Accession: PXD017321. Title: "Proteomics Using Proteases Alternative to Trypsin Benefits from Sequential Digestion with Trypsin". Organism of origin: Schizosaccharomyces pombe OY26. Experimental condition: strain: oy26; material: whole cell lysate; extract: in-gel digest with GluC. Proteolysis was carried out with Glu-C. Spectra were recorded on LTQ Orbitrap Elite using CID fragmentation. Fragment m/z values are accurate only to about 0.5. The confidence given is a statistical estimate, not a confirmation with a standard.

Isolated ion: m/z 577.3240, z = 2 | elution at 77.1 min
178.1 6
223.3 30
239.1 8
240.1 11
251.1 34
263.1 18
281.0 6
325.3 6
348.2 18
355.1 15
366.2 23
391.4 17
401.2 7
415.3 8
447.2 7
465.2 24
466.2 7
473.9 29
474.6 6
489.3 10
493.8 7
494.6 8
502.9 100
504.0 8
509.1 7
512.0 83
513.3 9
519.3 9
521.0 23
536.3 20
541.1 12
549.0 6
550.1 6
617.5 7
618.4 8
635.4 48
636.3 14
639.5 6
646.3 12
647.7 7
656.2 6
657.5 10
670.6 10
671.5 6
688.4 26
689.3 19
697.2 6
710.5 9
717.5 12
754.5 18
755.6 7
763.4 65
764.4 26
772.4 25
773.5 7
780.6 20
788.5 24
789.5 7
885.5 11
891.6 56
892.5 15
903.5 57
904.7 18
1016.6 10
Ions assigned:
- y2 +ML, 263.1
- y4 +QK, 519.3
- y7 +GLV, 788.5
- y8 +N(+0.98), 903.5
- y9 +I, 1016.6
- b2 +HI, 251.1
- b3 +N(+0.98), 366.2
- b5 +GL, 536.3
- b6 +V, 635.4
- b7 +Q, 763.4
- b8 +K, 891.6
- b9++ +M, 512.0
- y8-H2O, 885.5
- b3-H2O, 348.2
- b6-H2O, 617.5
- a2, 223.3
- b6 13C, 636.3
- b7 13C, 764.4
- y7 13C, 789.5
- b8 13C, 892.5
- y8 13C, 904.7
Top hit: HIN(+0.98)GLVQKML
Reliability: 99%
Alternatives: none
PTMs: deamidation on N3
Error: +0.8 ppm
Cleavages seen: 8 of 9
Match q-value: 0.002
Protein's organism: Schizosaccharomyces pombe
Measured neutral mass: 1152.633 Da
Stretches of unproven order: G4-L5